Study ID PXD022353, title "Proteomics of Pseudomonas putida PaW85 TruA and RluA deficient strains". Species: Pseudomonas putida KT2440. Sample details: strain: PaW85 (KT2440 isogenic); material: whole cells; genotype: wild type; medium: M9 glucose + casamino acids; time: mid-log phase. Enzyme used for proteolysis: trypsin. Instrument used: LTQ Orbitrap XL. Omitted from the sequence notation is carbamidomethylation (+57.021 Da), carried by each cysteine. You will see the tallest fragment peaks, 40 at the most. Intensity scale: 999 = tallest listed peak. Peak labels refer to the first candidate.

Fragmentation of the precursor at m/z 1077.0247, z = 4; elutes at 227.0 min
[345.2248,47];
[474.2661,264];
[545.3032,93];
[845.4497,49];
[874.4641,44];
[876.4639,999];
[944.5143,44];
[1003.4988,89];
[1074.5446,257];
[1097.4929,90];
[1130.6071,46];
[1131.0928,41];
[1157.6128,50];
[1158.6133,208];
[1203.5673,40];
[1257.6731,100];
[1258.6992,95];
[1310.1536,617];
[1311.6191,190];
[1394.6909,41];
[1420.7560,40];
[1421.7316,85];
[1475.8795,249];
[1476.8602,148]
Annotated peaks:
- 345.2248: y3
- 474.2661: y4
- 545.3032: y5
- 874.4641: y8
- 1003.4988: y9
- 1074.5446: y10
- 1203.5673: y11
- 1131.0928: b21^2+
- 1394.6909: b26^2+
Candidate sequences:
1) AEANAGRSFDQVVLGRPVFFVDEDPAADQEAEDTLAEVAR: 50%
2) AEAAAGREFDQVVLGRPVFFVDEDPAADQEAEDTLAEVAR as its M+1 isotope: 10%
Different peptides fit this precursor.